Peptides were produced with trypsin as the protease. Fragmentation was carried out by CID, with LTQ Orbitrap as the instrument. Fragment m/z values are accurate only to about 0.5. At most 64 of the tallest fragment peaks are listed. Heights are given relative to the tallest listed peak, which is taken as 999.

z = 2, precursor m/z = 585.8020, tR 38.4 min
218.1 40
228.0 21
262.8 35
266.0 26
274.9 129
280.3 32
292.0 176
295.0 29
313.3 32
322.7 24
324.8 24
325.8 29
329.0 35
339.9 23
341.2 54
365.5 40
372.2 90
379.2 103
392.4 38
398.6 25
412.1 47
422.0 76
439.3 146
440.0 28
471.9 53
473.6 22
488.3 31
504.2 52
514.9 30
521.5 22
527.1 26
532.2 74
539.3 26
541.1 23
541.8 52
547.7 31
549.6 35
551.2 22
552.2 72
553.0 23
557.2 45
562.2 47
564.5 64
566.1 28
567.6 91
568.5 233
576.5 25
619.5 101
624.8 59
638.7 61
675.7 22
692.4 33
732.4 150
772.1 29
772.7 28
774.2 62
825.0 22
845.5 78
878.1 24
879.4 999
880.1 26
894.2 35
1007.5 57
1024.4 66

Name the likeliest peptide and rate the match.
YQFLSWAQK
How sure: 0.99
Other possibilities: -

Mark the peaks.
879.4 is y7, 292.0 is b2, 732.4 is y6, 439.3 is b3, 274.9 is y2 or b2-NH3, 619.5 is y5, 422.0 is b3-NH3, 532.2 is y4, 552.2 is b4, 1024.4 is b8, 553.0 is b4 13C